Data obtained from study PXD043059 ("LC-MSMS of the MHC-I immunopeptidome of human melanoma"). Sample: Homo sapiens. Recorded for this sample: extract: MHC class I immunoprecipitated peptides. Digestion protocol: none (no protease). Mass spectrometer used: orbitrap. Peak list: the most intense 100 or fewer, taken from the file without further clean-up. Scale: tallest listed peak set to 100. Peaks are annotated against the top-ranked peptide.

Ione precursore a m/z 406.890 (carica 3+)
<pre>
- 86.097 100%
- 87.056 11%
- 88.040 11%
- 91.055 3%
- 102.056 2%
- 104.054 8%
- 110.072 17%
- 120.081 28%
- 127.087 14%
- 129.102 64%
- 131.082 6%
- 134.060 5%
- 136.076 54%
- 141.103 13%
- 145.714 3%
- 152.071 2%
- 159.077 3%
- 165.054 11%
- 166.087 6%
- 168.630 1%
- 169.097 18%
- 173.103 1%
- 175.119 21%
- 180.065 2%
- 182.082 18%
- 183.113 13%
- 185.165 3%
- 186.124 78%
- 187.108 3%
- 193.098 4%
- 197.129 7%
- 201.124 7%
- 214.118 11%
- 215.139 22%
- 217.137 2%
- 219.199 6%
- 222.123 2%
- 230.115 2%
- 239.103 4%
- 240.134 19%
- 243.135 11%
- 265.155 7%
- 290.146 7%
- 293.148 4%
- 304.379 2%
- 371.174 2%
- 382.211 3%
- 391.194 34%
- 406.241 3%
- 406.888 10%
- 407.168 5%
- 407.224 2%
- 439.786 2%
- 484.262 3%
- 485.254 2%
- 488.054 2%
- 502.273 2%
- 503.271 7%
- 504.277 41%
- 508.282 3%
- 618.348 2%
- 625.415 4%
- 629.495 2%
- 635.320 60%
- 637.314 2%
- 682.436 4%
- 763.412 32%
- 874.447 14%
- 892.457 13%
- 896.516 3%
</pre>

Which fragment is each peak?
175.12 y1 +R, 290.15 y2 +D, 391.19 y3 +T, 504.28 y4 +L, 635.32 y5 +M, 763.41 y6 +K, 382.21 y6(2+), 892.46 y7 +E, 503.27 y8(2+) +I, 214.12 b2 +NV, 874.45 y7-18, 87.06 a1, 186.12 a2, 406.89 precursor(3+), 197.13 internal LT-18, 215.14 internal LT, 243.14 internal IE, 502.27 internal IEKM, 86.10 imm(L/I), 88.04 imm(D), 102.06 imm(E), 104.05 imm(M), 407.22 precursor(3+) iso1

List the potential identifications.
NVIEKMLTDR (99%)

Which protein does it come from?
Patatin-like phospholipase domain-containing protein 6 (PNPLA6, Q8IY17), residues 1261 to 1270.

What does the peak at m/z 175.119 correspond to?
The signal at m/z 175.119 is annotated y1: the last residue (R), charge 1+.

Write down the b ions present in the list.
b2.

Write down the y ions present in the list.
y1, y2, y3, y4, y5, y6, y7 and y8.